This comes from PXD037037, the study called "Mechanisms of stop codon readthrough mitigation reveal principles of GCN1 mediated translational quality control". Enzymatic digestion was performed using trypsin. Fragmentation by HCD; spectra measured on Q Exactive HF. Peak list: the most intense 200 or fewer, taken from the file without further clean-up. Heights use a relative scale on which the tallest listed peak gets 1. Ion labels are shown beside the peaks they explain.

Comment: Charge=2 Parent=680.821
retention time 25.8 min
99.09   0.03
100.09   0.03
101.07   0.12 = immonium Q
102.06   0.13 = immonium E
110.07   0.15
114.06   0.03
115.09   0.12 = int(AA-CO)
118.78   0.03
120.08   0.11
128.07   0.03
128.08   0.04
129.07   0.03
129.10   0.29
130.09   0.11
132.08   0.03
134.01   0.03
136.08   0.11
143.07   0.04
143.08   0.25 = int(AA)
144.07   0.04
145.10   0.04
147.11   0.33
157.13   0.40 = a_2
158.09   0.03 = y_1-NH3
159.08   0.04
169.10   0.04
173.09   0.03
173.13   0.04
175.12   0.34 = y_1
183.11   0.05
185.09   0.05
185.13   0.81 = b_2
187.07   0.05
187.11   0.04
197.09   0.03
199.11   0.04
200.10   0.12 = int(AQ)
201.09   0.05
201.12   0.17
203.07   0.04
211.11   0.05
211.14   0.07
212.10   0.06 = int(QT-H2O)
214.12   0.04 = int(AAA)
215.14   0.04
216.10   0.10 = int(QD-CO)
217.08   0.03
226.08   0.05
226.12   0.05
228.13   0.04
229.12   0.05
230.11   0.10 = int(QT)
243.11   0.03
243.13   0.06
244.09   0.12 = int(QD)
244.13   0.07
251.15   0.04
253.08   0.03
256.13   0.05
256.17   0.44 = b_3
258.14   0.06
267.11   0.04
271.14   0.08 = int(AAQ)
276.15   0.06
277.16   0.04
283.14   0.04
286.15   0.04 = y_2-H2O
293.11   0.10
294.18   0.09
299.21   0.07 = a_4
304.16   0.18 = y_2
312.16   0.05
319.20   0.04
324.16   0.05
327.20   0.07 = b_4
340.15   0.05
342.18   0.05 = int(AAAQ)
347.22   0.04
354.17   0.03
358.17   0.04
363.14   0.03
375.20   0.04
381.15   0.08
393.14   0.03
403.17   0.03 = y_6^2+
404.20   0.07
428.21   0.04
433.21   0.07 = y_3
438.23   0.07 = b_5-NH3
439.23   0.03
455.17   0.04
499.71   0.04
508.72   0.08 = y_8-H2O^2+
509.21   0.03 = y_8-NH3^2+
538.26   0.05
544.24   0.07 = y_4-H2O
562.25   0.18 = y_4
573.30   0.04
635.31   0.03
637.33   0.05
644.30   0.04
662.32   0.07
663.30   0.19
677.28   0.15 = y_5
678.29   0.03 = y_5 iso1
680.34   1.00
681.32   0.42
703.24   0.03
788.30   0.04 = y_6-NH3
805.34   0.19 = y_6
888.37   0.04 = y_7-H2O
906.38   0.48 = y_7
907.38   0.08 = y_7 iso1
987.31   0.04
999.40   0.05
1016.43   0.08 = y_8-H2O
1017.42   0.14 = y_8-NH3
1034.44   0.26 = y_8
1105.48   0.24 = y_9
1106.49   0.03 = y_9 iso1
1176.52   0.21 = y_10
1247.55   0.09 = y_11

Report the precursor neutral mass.
1359.627 Da, calculated as (m/z − 1.00728) × 2.

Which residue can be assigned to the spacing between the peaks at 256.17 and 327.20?
Subtraction gives 71.03, which matches the residue mass of alanine (A) (71.04).

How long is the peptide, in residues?
12 residues in total.

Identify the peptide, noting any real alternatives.
LAAAQTQDEEER 99%

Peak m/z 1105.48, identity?
m/z 1105.48 = y_9; the last 9 residues (AQTQDEEER), charge 1+.